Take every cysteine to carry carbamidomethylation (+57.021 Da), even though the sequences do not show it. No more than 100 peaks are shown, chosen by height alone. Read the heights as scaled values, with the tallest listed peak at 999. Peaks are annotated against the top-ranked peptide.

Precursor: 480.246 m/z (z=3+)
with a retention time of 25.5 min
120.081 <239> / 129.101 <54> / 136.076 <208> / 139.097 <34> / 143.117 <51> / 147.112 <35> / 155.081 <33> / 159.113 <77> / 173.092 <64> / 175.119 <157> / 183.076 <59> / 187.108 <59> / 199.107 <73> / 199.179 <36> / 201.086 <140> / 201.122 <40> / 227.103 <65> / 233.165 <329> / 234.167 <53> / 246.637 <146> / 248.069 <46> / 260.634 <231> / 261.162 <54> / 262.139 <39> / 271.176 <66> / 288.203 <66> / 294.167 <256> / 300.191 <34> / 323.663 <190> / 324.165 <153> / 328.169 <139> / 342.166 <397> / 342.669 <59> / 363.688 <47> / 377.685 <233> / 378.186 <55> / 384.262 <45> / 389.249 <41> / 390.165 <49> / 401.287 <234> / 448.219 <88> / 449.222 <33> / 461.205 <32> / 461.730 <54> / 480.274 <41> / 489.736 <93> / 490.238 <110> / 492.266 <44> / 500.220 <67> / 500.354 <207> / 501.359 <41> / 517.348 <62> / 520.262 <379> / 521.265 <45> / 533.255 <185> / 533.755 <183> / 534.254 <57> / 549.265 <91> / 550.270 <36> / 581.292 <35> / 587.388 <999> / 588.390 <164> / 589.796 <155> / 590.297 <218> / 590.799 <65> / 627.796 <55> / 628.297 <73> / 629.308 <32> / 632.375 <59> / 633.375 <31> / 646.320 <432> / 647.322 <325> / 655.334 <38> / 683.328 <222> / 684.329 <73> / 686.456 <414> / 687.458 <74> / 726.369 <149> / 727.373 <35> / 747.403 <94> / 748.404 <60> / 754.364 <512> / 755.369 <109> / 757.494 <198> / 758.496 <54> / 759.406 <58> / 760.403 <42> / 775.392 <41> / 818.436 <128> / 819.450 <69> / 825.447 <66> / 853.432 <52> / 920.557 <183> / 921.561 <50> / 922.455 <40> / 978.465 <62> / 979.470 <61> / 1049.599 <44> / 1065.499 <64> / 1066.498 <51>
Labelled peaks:
m/z 175.119: y_1+ +R
m/z 288.203: y_2+ +L
m/z 389.249: y_3+ +T
m/z 517.348: y_4+ +K
m/z 632.375: y_5+ +D
m/z 747.403: y_6+ +D
m/z 818.436: y_7+ +A
m/z 978.465: y_8+ +C
m/z 489.736: y_8++
m/z 1065.499: y_9+ +S
m/z 533.255: y_9++
m/z 589.796: y_10++ +L
m/z 261.162: b_2+ +FI
m/z 271.176: y_2-NH3+
m/z 581.292: y_10-NH3++
m/z 233.165: a_2+
m/z 120.081: imm. F
m/z 234.167: a_2+ M+1
m/z 490.238: y_8++ M+1
m/z 533.755: y_9++ M+1
m/z 534.254: y_9++ M+2
m/z 590.297: y_10++ M+1
m/z 590.799: y_10++ M+2
m/z 633.375: y_5+ M+1
m/z 748.404: y_6+ M+1
m/z 979.470: y_8+ M+1
m/z 1066.498: y_9+ M+1
Sequences that fit: {"FILSCADDKTLR": "probable"}
PTMs: only the fixed ones
Chemical formula: C62H103N17O20S
Calculated mass: 1437.7286 Da
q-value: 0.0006
From protein: Platelet-activating factor acetylhydrolase IB subunit beta (PAFAH1B1, P43034)
Position in protein: 352-363
Observed mass: 1437.716 Da
Residues whose order the peaks leave open: F1-I2

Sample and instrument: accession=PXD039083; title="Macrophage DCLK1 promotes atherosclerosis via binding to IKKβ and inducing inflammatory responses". The sample analysed here came from Homo sapiens. Conditions of this sample: strain: HEK293T; material: cell lysate immunoprecipitate; genotype: Flag-DCLK1 overexpression; extract: co-immunoprecipitation. The sample was digested using trypsin. Run on Q Exactive Plus, fragmented with HCD.